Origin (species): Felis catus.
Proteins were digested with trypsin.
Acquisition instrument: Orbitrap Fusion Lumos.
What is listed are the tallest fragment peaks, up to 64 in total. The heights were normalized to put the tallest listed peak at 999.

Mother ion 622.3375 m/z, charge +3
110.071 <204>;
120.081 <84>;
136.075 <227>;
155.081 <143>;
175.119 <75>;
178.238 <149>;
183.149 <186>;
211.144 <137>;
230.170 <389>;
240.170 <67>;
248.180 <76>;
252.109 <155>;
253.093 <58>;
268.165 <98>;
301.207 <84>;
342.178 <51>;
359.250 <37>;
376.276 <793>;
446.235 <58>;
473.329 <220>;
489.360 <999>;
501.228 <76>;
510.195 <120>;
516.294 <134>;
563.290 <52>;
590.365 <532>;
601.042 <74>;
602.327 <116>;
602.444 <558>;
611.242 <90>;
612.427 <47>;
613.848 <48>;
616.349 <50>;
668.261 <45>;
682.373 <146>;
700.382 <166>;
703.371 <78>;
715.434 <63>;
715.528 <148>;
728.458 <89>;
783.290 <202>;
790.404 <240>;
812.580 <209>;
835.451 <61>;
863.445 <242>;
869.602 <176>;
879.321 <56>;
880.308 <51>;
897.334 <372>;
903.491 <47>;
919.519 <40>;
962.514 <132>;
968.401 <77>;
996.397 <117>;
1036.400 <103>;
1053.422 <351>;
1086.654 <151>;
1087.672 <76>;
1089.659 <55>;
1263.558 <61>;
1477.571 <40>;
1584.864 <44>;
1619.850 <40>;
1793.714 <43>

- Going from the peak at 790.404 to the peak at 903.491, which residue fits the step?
  Between the peaks lies a gap of 113.087, matching leucine or isoleucine (L/I), for which the residue mass is 113.084.

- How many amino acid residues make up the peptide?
  Number of residues: 16.

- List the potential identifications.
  {"(tmt)-AQSPSYVISTGVSPSR": 0.99}

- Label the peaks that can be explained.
  136.075: imm Y, 175.119: y1, 230.170: cleaved tag, 301.207: b1, 342.178: y3-17, 446.235: y4, 516.294: b3, 602.327: y6, 682.373: b5-18, 700.382: b5, 703.371: y7, 790.404: y8, 835.451: a6, 863.445: b6, 903.491: y9, 962.514: b7

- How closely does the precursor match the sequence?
  The calculated m/z equals 622.3371; accordingly, the error equals +0.7 ppm.